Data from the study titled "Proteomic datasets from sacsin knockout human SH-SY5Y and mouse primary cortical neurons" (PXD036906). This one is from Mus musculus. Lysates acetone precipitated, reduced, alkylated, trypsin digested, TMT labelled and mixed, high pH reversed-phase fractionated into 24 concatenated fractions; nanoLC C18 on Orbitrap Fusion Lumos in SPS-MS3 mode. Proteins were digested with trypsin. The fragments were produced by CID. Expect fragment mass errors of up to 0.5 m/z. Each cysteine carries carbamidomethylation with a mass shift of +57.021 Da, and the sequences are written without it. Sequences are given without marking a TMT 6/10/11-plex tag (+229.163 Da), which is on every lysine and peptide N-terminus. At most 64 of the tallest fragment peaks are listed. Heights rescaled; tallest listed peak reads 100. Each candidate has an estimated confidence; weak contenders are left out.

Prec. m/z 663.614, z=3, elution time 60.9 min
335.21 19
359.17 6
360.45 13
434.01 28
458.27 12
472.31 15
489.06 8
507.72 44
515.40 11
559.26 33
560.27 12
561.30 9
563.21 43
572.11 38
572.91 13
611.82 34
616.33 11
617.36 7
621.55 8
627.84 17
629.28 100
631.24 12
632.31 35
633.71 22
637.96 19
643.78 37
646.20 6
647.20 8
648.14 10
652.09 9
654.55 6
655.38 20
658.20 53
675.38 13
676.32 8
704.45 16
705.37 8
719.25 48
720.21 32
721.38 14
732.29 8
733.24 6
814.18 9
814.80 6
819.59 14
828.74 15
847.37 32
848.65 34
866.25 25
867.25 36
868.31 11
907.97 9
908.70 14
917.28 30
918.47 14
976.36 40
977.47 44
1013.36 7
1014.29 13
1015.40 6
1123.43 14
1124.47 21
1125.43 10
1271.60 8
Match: EVGCGDEFFCSHCR
Conf.: 0.99
Modified residues: only the fixed ones | Formula: C79[13C]4H122N23[15N]O27S3 | Calculated mass: 1987.8178 Da | Explained intensity: 37% | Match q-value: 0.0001 | Species: Mus musculus | Precursor neutral mass: 1987.820 Da | Stretches of unproven order: none
Labelled peaks:
335.21: y2
472.31: y3
559.26: y4
719.25: y5
866.25: y6
1013.36: y7
572.11: y8++
629.28: y9++
359.17: b1
458.27: b2
515.40: b3
675.38: b4
732.29: b5
847.37: b6
976.36: b7
1123.43: b8
907.97: b13++
1124.47: y8-H2O
560.27: y4 13C
1125.43: y8-H2O 13C